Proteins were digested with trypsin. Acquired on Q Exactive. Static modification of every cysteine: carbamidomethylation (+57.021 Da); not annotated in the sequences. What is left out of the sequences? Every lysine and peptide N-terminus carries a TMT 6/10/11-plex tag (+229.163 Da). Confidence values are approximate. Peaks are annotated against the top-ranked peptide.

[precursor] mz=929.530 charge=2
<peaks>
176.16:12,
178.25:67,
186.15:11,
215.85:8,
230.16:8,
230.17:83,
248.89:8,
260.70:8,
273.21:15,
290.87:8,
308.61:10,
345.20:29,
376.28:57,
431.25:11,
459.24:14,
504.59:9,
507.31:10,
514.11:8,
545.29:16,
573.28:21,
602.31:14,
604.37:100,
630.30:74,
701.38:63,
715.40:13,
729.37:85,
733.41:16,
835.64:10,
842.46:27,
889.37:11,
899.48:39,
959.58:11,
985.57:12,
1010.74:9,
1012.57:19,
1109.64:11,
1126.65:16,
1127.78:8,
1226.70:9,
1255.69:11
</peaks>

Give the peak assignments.
376.28,y1 +K
507.31,y2 +M
604.37,y3 +P
733.41,y4 +E
959.58,y6 +LL
345.20,b1 +D
459.24,b2 +N
573.28,b3 +N
630.30,b4 +G
729.37,b5 +V
842.46,b6 +I
899.48,b7 +G
1012.57,b8 +L
715.40,y4-H2O
431.25,a2
545.29,a3
602.31,a4
701.38,a5
230.17,tag ion

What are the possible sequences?
DNNGVIGLLEPMK - very strong

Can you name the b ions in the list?
b1, b2, b3, b4, b5, b6, b7 and b8.

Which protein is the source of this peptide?
Regulator of chromosome condensation (RCC1, P18754), residues 148 to 160.